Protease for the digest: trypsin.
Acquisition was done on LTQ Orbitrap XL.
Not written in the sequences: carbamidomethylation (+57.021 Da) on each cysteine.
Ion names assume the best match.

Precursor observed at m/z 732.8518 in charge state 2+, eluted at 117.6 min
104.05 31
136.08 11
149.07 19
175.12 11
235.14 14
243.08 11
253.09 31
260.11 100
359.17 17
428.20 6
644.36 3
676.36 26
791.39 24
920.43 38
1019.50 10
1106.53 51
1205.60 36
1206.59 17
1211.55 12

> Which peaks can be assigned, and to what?
- Imm-M, 104.05
- y(1), 175.12
- b(2)-NH3, 243.08
- b(2), 260.11
- b(3), 359.17
- b(4)-H2O, 428.20
- y(6), 676.36
- y(7), 791.39
- y(8), 920.43
- y(9), 1019.50
- y(10), 1106.53
- y(11), 1205.60

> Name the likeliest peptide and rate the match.
MQVSVEN[Deamidated]TSALER
Reliability: 0.99